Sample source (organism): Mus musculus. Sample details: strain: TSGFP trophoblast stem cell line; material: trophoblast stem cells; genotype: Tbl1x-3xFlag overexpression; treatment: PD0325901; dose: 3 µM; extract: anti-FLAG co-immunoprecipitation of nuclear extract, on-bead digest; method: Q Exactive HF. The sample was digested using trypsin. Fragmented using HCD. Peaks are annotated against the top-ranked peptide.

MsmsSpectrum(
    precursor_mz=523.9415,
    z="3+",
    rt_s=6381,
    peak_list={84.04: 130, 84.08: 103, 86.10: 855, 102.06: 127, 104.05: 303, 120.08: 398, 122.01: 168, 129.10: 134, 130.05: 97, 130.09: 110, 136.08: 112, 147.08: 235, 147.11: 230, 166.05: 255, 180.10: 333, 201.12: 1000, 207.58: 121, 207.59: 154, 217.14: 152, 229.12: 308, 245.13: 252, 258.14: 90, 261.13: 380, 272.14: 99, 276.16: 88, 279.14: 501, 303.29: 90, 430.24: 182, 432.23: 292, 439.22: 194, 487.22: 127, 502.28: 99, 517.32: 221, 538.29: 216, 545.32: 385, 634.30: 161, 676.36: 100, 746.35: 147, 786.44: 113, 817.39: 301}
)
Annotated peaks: 147.11 [y1], 276.16 [y2], 439.22 [y3], 538.29 [y4], 432.23 [b3], 545.32 [b4], 676.36 [b5], 129.10 [y1-H2O], 130.09 [y1-NH3], 258.14 [y2-H2O], 517.32 [a4], 84.04 [imm. E-H2O], 84.08 [imm. K-NH3], 86.10 [imm. L/I], 102.06 [imm. E], 104.05 [imm. M], 120.08 [imm. F], 136.08 [imm. Y]
Candidate: RFQIMNEIVYEK
Assignment confidence: 0.99
Modified residues: none; Mass error: +0.4 ppm; Matched intensity: 44%; Cleavages seen: 7 of 11; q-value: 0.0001; Species: Mus musculus; Measured neutral mass: 1568.803 Da; Residues whose order the peaks leave open: R1-Q3, N6-I8